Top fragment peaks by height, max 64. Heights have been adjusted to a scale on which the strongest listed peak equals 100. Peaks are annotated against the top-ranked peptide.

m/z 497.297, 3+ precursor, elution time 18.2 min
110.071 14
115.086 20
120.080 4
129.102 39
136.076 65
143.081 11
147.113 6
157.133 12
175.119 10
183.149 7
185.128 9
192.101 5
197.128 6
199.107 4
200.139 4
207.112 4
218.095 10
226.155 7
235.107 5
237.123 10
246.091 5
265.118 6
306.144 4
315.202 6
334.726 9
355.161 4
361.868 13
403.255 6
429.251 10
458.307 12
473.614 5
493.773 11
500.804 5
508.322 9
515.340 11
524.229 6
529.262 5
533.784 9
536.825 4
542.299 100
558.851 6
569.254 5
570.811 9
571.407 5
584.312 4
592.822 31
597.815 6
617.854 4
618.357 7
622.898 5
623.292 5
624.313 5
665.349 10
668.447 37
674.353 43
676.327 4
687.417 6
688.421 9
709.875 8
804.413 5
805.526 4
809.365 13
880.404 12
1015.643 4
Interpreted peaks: 175.119: y1+ +R; 458.307: y4+ +VLA; 668.447: y6+ +PI; 334.726: y6++; 403.255: y7++ +H; 1015.643: y9+ +PL; 508.322: y9++; 558.851: y10++ +T; 622.898: y11++ +K; 473.614: y12+++ +C(pam); 246.091: b2+ +AC(pam); 804.413: b7-H2O+; 218.095: a2+; 110.071: Imm-H
Suggested sequence: AC(pam)KTPLHPIVLAR (70%)
Precursor neutral mass: 1488.869 Da

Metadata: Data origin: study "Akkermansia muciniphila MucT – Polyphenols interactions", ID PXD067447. Taxonomy: Akkermansia muciniphila ATCC BAA-835. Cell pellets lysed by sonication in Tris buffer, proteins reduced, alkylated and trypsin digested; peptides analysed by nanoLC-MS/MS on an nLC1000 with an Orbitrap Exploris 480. Sample details: strain: MucT (ATCC BAA-835); material: cells; medium: basal medium; treatment: vehicle control; time: 21 h. Protein cleavage by trypsin. Fragmentation by HCD; spectra measured on Orbitrap Exploris 480.